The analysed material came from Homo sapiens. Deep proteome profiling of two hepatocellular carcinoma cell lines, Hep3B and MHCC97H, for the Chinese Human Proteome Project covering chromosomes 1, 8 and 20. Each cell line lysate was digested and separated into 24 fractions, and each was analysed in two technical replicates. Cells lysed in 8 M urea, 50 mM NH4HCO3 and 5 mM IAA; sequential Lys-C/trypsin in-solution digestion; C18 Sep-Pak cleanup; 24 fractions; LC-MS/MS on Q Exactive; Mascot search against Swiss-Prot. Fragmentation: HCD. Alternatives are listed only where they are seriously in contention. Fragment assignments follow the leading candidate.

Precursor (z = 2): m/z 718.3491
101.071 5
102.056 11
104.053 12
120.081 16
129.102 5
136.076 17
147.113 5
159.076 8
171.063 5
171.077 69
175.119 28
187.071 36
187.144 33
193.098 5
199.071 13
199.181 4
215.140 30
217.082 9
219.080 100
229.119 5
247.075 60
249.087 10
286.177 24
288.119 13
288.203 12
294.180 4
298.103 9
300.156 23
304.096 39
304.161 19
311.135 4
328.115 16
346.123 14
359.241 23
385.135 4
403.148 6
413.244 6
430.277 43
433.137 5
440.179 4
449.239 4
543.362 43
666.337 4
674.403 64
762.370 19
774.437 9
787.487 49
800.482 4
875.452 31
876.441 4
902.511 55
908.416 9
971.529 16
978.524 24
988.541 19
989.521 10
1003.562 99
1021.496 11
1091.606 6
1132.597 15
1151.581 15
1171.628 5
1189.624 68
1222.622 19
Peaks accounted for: y1 +R at 175.119; y2 +L at 288.203; y3 +A at 359.241; y4 +A at 430.277; y5 +L at 543.362; y6 +M at 674.403; y7 +L at 787.487; y8 +D at 902.511; y9 +T at 1003.562; y10 +E at 1132.597; y11 +G at 1189.624; b2 +DM at 247.075; b3 +G at 304.096; b4 +E at 433.137; a2 at 219.080; internal-GE-CO at 159.076; internal-GE at 187.071; internal-TD-H2O at 199.071; internal-TD at 217.082; internal-DL at 229.119; internal-GET at 288.119; internal-ETD-H2O at 328.115; internal-ETD at 346.123; internal-GETD at 403.148; immonium E at 102.056; immonium M at 104.053
Candidates, best first:
  DMGETDLMLAALR - secure
Elemental formula: C59H102N16O21S2
Monoisotopic mass: 1434.6847 Da
Mass error: -0.7 ppm
Share of listed intensity explained: 63%
Neutral mass: 1434.684 Da